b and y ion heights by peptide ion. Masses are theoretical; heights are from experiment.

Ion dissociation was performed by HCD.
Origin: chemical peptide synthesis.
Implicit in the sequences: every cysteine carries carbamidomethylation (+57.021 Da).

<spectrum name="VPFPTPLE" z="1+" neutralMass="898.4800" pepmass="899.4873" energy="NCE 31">
<mz>197.128 261.145 344.197 358.197 441.250 459.245 542.297 556.298 703.366 800.419</mz>
<intensity>170 50 130 999 70 50 250 410 100 130</intensity>
<assignment>"b2+" "y2+" "b3+" "y3+" "b4+" "y4+" "b5+" "y5+" "y6+" "y7+"</assignment>
</spectrum>

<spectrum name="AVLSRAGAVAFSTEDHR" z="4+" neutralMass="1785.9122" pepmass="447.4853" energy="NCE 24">
<mz>171.113 175.119 312.178 328.198 329.151 363.716 372.667 427.205 446.201 481.720 501.915 539.609 556.247 572.632 655.389 657.295 726.426 744.327 825.494 891.396 962.433</mz>
<intensity>150 20 60 20 30 30 60 30 110 60 140 999 50 50 80 80 150 140 10 50 10</intensity>
<assignment>"b2+" "y1+" "y2+" "b7++" "y5++" "b8++" "y6++" "y3+" "y7++" "y8++" "y14+++" "y15+++" "y4+" "y16+++" "b7+" "y5+" "b8+" "y6+" "b9+" "y7+" "y8+"</assignment>
</spectrum>

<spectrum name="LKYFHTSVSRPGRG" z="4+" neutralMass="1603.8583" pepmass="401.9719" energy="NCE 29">
<mz>242.186 306.170 315.178 351.856 364.712 386.215 400.879 408.228 439.232 455.234 458.752 488.766 497.932 527.281 600.815 682.347 689.377 916.496</mz>
<intensity>50 10 40 450 70 140 200 360 30 579 999 10 599 869 649 460 10 20</intensity>
<assignment>"b2+" "y9+++" "y6++" "y10+++" "y7++" "y4+" "y11+++" "y8++" "b7++" "y12+++" "y9++" "b8++" "y13+++" "y10++" "y11++" "y12++" "b5+" "y9+"</assignment>
</spectrum>

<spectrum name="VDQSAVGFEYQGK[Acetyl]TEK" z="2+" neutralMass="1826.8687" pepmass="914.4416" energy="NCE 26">
<mz>147.113 276.155 343.161 377.203 430.193 501.230 547.309 600.299 604.330 732.389 804.389 807.394 895.452 1024.495 1171.563 1228.584 1327.653 1398.690 1485.722</mz>
<intensity>20 20 100 100 50 230 30 100 150 60 20 30 140 190 180 999 360 110 90</intensity>
<assignment>"y1+" "y2+" "b3+" "y3+" "b4+" "b5+" "y4+" "b6+" "y5+" "y6+" "b8+" "y14++" "y7+" "y8+" "y9+" "y10+" "y11+" "y12+" "y13+"</assignment>
</spectrum>

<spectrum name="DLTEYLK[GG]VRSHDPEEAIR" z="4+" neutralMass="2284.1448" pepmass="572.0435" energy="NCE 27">
<mz>175.119 229.118 330.166 357.693 359.240 488.283 517.606 538.785 555.301 605.302 609.655 617.325 652.669 654.836 686.352 714.378 735.356 775.905 786.394 829.405 832.447 913.979 978.500</mz>
<intensity>20 170 40 150 30 60 20 30 80 40 340 20 270 100 999 330 10 130 30 20 150 210 20</intensity>
<assignment>"y1+" "b2+" "b3+" "y6++" "y3+" "y4+" "y12+++" "b8++" "y13+++" "y10++" "y14+++" "y5+" "y15+++" "y11++" "y16+++" "y6+" "b6+" "y12++" "b12++" "y7+" "y13++" "y14++" "y15++"</assignment>
</spectrum>

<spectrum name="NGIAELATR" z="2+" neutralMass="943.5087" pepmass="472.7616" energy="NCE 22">
<mz>172.072 175.119 276.167 285.156 330.687 347.204 356.193 387.229 415.740 460.288 485.235 589.330 660.367 773.452 830.473</mz>
<intensity>210 10 30 470 20 80 50 30 10 110 10 190 999 70 30</intensity>
<assignment>"b2+" "y1+" "y2+" "b3+" "y6++" "y3+" "b4+" "y7++" "y8++" "y4+" "b5+" "y5+" "y6+" "y7+" "y8+"</assignment>
</spectrum>

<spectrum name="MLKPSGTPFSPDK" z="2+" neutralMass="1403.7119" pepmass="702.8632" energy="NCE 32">
<mz>147.113 245.132 262.140 358.194 359.193 373.227 446.225 470.280 516.753 572.297 580.801 690.346 715.381 791.393 848.415 935.447 1032.500 1046.534 1160.595</mz>
<intensity>52 78 26 26 156 39 91 26 65 52 234 246 26 26 65 78 999 26 65</intensity>
<assignment>"y1+" "b2+" "y2+" "b7++" "y3+" "b3+" "y4+" "b4+" "y10++" "b11++" "y11++" "y6+" "b7+" "y7+" "y8+" "y9+" "y10+" "b10+" "y11+"</assignment>
</spectrum>

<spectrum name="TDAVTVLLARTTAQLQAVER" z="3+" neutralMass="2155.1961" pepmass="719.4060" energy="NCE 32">
<mz>175.119 217.082 288.119 387.187 403.230 474.267 488.235 587.304 602.326 636.855 657.375 672.373 715.410 728.915 785.457 834.991 843.468 877.494 885.515 914.505 935.049 970.568 1028.081 1116.601</mz>
<intensity>40 270 420 70 10 30 40 20 50 40 20 170 40 250 440 300 40 30 999 40 210 230 30 20</intensity>
<assignment>"y1+" "b2+" "b3+" "b4+" "y3+" "y4+" "b5+" "b6+" "y5+" "y11++" "b13++" "y12++" "y6+" "y13++" "y14++" "y15++" "y7+" "b17++" "y16++" "y8+" "y17++" "y18++" "y19++" "y10+"</assignment>
</spectrum>

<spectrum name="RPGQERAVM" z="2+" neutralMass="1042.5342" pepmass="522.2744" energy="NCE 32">
<mz>150.058 249.127 254.161 320.164 362.696 367.187 398.215 439.241 444.224 447.749 476.265 568.284 733.366 790.388 887.440</mz>
<intensity>270 100 220 50 370 50 200 150 270 410 170 150 50 270 999</intensity>
<assignment>"y1+" "y2+" "b2+" "y3+" "b6++" "y6++" "b7++" "b4+" "y8++" "b8++" "y4+" "b5+" "y6+" "y7+" "y8+"</assignment>
</spectrum>